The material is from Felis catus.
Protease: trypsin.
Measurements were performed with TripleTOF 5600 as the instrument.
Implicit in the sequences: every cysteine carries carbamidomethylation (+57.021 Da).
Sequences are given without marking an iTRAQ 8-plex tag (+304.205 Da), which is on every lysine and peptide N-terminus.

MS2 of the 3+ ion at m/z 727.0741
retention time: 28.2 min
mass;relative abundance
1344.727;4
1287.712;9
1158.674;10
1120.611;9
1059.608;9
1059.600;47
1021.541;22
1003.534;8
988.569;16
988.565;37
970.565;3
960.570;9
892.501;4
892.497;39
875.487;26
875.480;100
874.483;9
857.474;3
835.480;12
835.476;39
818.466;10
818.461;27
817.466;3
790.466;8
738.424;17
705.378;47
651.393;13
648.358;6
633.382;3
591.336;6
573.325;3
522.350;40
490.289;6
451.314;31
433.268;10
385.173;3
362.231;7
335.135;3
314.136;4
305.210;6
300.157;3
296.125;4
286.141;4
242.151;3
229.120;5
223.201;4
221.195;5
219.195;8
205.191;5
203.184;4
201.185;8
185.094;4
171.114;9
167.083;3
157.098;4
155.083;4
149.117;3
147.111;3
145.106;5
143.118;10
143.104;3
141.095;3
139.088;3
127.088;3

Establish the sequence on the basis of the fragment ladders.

Charge 3+ and m/z 727.0741 put the neutral mass of the precursor at 2178.200 Da.

Take water plus a proton (19.018) as the start and read the y series from the C-terminus:
y1 451.314: +432.296 = K(+304.21)
y2 522.350: +71.036 = A
y3 651.393: +129.043 = E
y4 738.424: +87.031 = S
y5 835.480: +97.056 = P
y6 892.501: +57.021 = G
y7 1021.541: +129.040 = E
y8 1120.611: +99.070 = V
Gap from the last y ion to MH+: 1058.60 = a stretch of undetermined residues

For the b series, read from the N-terminus and start from a proton (1.007):
b1 362.231: +361.224 = G with the terminal +304.21
b2 433.268: +71.037 = A
b3 490.289: +57.021 = G
b4 591.336: +101.047 = T
b5 648.358: +57.022 = G
b6 705.378: +57.020 = G
b7 818.466: +113.088 = L/I
b8 875.487: +57.021 = G
b9 988.569: +113.082 = L/I
b10 1059.608: +71.039 = A
b11 1158.674: +99.066 = V
b12 1287.712: +129.038 = E
b13 1344.727: +57.015 = G

Match: GAGTGGLGLAVEGPSEAK, calculated mass 2178.211 Da. The steps do not tell L from I, so the letters chosen there are not shown by the ladders.

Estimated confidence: confident
Marked peaks: y6-NH3 875.480 | b6 705.378 | y2 522.350 | y1 451.314 | b8 875.487 | y7 1021.541 | y4 738.424 | b9 988.569 | y3 651.393 | y5 835.480 | b7 818.466 | b11 1158.674 | b2 433.268 | b10 1059.608 | y6-H2O 874.483 | b12 1287.712 | a9 960.570 | y8 1120.611 | y7-H2O 1003.534 | a7 790.466 | b1 362.231 | b5 648.358 | tag ion 305.210 | b4 591.336 | b3 490.289 | b13 1344.727 | y6 892.501 | int(GLA) 242.151 | y3-H2O 633.382 | b8-H2O 857.474 | b4-H2O 573.325 | y5-H2O 817.466 | b9-H2O 970.565